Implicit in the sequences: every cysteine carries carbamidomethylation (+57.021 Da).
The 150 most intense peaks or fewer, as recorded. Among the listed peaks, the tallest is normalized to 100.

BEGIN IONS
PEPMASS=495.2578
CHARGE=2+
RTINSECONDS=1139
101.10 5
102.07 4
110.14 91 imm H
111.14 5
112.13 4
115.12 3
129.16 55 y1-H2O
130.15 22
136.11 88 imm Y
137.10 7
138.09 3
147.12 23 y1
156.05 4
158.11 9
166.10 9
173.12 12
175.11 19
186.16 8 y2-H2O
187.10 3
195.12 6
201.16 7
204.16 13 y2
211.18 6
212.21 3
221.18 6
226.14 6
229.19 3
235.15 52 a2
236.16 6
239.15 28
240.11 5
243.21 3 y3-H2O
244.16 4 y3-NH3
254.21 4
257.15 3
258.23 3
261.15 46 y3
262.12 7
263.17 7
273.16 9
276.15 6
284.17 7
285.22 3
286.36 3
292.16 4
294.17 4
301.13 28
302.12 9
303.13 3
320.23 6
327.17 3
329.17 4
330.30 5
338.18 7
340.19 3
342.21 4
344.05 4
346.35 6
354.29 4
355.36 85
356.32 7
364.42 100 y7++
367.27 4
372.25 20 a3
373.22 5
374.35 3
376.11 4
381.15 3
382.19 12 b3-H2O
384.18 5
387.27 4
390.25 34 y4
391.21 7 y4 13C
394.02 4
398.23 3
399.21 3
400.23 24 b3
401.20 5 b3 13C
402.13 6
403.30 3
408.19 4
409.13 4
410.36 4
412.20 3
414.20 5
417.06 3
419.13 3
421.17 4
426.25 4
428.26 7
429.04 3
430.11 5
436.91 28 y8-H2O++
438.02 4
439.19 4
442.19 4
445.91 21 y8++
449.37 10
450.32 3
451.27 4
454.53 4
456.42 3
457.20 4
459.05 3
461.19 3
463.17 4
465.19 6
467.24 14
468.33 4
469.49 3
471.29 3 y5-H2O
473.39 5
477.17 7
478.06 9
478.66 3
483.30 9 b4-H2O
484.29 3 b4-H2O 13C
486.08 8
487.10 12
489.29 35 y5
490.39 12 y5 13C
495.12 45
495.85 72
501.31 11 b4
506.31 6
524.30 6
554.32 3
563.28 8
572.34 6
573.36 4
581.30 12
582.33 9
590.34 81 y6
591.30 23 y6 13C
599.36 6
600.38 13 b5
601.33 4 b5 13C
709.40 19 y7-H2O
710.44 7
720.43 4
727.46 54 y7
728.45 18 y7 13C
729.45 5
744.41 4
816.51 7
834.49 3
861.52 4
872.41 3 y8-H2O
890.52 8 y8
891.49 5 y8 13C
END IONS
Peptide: VYHTVEGGK [firm, 99%]
PTMs: none
Molecular formula: C44H68N12O14
Theoretical neutral mass: 988.4978 Da
Backbone bonds with an ion: 8 of 8
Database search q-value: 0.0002
Protein match: Uncharacterized protein (Tb11.02.4120, Q385E4)
Protein positions: 216-224
Taxon: Trypanosoma brucei
Order not fixed by the main ion series: none

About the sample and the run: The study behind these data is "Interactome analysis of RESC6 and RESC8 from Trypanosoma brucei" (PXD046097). This one is from Trypanosoma brucei. Conditions of this sample: strain: procyclic form 29-13; material: mitochondrial extract; extract: streptavidin pulldown of biotinylated proteins; genotype: RESC8-TurboID, RESC14 RNAi. The proteins were cleaved with trypsin. How were the spectra acquired? On Orbitrap Fusion Lumos, using HCD. Fragment m/z values are accurate only to about 0.5.